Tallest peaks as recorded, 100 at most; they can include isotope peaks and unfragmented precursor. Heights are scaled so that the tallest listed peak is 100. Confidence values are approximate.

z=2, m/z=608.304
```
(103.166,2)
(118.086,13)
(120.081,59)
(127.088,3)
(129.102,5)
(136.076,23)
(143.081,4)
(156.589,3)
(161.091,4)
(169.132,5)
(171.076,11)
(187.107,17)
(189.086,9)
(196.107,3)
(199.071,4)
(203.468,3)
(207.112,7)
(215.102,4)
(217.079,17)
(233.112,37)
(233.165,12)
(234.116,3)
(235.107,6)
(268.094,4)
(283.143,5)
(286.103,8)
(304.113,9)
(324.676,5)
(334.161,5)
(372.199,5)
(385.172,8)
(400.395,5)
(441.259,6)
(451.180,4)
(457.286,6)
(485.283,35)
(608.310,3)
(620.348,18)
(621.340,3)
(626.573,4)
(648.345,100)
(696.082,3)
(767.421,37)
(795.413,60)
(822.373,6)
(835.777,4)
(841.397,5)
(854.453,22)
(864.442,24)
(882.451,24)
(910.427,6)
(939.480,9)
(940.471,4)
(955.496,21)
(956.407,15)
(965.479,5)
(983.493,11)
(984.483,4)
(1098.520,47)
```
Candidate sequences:
1. RNTLYFSTDV [firm]
Modifications: none | Formula: C54H82N14O18 | Explained intensity: 78% | Backbone bonds with an ion: 7 of 9 | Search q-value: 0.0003 | Order not shown by the fragments: R1-T3
Fragment assignments:
ion	m/z
b5	648.345
b6	795.413
imm(F)	120.081
b9	1098.520
a6	767.421
y2	233.112
b4	485.283
b7	882.451
b7-H2O	864.442
imm(Y)	136.076
a7	854.453
a8	955.496
a5	620.348
y1	118.086
internal-ST-H2O	171.076
b8	983.493
internal-ST	189.086
internal-STD	304.113
internal-STD-H2O	286.103
internal-FS-CO	207.112
a4	457.286
internal-FS	235.107
b3	372.199
b8-H2O	965.479
y3	334.161
b5^2	324.676
internal-FSTD	451.180
internal-ST-CO	161.091
y2-H2O	215.102
y2+i	234.116

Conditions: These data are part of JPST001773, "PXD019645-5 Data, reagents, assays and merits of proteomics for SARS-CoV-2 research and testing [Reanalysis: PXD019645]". Cleaved with trypsin. Spectrometer: Orbitrap Fusion Lumos.